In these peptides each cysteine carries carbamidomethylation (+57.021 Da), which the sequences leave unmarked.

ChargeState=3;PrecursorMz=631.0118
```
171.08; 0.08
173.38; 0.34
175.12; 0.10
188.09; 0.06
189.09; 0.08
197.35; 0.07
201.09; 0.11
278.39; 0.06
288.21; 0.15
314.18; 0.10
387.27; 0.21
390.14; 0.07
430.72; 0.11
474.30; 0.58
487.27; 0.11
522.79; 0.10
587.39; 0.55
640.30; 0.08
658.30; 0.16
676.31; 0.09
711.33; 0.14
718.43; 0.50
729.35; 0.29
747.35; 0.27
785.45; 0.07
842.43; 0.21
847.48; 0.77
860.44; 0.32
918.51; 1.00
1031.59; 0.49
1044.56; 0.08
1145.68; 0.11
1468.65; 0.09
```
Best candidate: STAETSVAIIAEMISVLR
Probability: 99%
Other possibilities: nothing close
Modifications: none | Elemental formula: C81H143N21O28S | Theoretical neutral mass: 1890.0132 Da | Precursor error: +0.2 ppm | Bonds covered: 12 of 17 | Protein: XdhC Rossmann domain-containing protein (FEAC_01950, A0A0D8FY90) | Residues: 285-302 | Protein's organism: Ferrimicrobium acidiphilum | Measured neutral mass: 1890.014 Da | Order not shown by the fragments: S1-T2, A3-V7
What each peak is: y8 at 918.51; y7 at 847.48; y4 at 474.30; y5 at 587.39; y6 at 718.43; y9 at 1031.59; b9 at 860.44; b8-H2O at 729.35; b8 at 747.35; b9-H2O at 842.43; y3 at 387.27; b7-H2O at 658.30; y2 at 288.21; internal AE at 201.09; y1 at 175.12; b7 at 676.31; b11 at 1044.56; b2 at 189.09; b2-H2O at 171.08

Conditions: Organism of origin: Ferrimicrobium acidiphilum DSM 19497. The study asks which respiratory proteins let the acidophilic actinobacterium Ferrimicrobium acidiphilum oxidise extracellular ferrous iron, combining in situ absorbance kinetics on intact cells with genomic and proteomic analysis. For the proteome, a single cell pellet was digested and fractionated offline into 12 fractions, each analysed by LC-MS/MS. The sample: strain: DSM 19497; material: cells. The sample was digested using trypsin. Instrument used: Orbitrap Fusion. Fragmentation used: HCD.